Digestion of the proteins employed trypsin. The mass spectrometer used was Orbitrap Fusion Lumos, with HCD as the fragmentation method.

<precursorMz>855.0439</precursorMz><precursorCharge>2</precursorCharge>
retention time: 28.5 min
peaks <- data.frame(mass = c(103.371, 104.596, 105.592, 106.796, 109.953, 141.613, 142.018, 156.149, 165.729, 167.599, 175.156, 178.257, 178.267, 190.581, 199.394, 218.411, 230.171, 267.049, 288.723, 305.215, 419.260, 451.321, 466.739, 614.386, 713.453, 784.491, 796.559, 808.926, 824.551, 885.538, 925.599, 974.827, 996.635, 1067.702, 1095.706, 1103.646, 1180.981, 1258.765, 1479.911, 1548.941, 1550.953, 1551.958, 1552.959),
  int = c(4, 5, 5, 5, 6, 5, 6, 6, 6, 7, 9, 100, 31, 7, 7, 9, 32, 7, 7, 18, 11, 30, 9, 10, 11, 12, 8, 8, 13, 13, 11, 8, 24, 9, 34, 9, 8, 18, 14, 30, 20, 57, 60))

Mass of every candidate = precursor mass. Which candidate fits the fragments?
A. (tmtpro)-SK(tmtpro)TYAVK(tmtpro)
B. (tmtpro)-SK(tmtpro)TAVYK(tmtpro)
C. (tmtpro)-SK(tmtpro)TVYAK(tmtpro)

Answer B: (tmtpro)-SK(tmtpro)TAVYK(tmtpro). A count of matched b and y ions gives 6 for A, 10 for B and 6 for C.

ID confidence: high, 99%
Fragment ions: y1+ at 451.321, y2+ at 614.386, y3+ at 713.453, y4+ at 784.491, y5+ at 885.538, b2+ at 824.551, b3+ at 925.599, b4+ at 996.635, b5+ at 1095.706, b6+ at 1258.765, a2+ at 796.559, intact tag at 305.215